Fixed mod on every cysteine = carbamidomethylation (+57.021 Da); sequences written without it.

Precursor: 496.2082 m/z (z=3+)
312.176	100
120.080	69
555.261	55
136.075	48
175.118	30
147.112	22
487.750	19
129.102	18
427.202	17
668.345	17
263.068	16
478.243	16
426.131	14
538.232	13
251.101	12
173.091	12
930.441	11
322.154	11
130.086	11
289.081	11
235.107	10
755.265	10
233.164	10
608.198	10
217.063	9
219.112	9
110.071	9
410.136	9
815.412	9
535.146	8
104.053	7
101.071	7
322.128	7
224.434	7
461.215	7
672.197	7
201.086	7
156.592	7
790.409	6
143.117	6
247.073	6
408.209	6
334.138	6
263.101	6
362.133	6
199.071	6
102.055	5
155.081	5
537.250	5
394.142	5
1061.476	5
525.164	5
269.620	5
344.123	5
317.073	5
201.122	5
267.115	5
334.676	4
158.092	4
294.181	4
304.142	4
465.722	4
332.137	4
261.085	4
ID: M[Oxidation]DYMDFIQDHR (98%)
Elemental formula: C63H91N17O21S2 | Calculated mass: 1485.6017 Da | Precursor mass error: +0.7 ppm | Residues whose order the peaks leave open: M1-D2
Annotated peaks: 101.071 imm. Q, 104.053 imm. M, 110.071 imm. H, 120.080 imm. F, 136.075 imm. Y, 156.592 y2++, 158.092 y1-NH3, 175.118 y1, 199.071 b2-CH4SO, 235.107 int. DF-CO, 247.073 int. MD, 263.068 b2, 263.101 int. DF, 269.620 y4-NH3++, 312.176 y2, 334.676 y5++, 362.133 b3-CH4SO, 394.142 int. MDF, 408.209 y6++, 410.136 int. DYM, 426.131 b3, 427.202 y3, 465.722 y7++, 525.164 int. DYMD, 537.250 y4-H2O, 538.232 y4-NH3, 555.261 y4, 608.198 b5-CH4SO, 668.345 y5, 672.197 b5, 755.265 b6-CH4SO, 815.412 y6, 930.441 y7, 1061.476 y8

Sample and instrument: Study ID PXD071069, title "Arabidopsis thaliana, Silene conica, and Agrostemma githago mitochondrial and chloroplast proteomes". Conditions of this sample: organism: Arabidopsis thaliana; strain: Col-0; material: purified chloroplasts from rosette leaves; time: about 9 weeks after sowing; medium: potting mix, short day (10 h light); extract: PreOmics iST lysis, S-trap tryptic digest. The peptides result from digestion with trypsin. Which instrument and fragmentation? Q Exactive HF and HCD.